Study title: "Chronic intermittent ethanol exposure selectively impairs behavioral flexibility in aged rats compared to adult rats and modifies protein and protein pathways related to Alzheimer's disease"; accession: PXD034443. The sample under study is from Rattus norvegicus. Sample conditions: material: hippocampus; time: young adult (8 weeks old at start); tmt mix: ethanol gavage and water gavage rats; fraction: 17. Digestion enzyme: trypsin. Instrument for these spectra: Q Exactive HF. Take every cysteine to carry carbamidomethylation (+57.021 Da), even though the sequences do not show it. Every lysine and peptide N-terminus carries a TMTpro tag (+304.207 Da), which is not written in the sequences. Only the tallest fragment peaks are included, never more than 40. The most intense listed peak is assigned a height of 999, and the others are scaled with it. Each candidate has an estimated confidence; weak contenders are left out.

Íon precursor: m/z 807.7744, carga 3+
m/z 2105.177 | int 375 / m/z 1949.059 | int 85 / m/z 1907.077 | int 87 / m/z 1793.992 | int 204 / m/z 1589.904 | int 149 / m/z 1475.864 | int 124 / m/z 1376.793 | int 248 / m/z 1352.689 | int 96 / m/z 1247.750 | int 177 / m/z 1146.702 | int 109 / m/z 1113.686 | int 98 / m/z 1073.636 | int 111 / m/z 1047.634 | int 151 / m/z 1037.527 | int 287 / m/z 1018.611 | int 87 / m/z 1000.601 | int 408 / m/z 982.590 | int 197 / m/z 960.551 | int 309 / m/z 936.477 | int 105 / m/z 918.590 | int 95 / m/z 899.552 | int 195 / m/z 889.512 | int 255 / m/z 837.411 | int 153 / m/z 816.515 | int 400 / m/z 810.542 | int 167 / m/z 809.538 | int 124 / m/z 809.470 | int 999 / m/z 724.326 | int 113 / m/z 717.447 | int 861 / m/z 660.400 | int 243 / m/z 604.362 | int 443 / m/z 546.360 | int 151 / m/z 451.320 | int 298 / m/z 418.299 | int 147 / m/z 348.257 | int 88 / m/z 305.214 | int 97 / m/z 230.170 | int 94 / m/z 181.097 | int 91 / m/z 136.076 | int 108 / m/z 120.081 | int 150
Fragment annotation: 418.299 (b1), 546.360 (b2), 660.400 (b3), 305.214 (whole tag)
Call: LQNLDALSNLTVLSMQSNR (confidence 0.60)